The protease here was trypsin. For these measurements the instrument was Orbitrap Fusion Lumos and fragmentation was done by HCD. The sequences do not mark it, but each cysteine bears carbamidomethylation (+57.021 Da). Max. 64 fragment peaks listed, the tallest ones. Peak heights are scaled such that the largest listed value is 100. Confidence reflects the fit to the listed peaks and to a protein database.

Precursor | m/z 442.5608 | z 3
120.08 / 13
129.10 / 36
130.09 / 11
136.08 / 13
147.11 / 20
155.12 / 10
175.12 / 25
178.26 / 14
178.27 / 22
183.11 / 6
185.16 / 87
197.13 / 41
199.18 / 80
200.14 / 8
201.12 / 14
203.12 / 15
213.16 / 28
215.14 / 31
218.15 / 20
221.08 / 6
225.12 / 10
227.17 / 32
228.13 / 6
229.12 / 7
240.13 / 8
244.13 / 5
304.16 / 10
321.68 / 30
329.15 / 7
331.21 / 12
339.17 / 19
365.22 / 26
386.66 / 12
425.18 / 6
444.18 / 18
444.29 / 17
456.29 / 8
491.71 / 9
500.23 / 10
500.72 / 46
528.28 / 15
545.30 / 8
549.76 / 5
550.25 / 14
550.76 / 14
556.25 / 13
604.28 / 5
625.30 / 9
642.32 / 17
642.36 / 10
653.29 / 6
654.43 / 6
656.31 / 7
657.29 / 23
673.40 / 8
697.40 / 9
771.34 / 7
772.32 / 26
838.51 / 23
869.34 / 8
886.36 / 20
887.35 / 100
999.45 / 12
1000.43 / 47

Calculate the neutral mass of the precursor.
The expression (m/z − 1.00728) × 3 evaluates to 1324.661 Da.

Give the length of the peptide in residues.
11 residues long.

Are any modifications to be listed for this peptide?
Yes, deamidation on N8.

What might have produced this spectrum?
ILVLDDTN(deam)HER (0.95)

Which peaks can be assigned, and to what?
y1 = 175.12; y2 = 304.16; y4 = 556.25; y5 = 657.29; y5^2 = 329.15; y6 = 772.32; y6^2 = 386.66; y7 = 887.35; y7^2 = 444.18; y8 = 1000.43; y8^2 = 500.72; y9^2 = 550.25; b2 = 227.17; y7-H2O = 869.34; y8-H2O^2 = 491.71; a2 = 199.18; y9^2 isotope = 550.76

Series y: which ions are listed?
y1, y2, y4, y5, y6, y7, y8 and y9.

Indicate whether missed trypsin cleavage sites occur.
No.

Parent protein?
2',3'-cyclic-nucleotide 3'-phosphodiesterase (CNP, A0A096P5R1, Papio anubis), residues 118 to 128.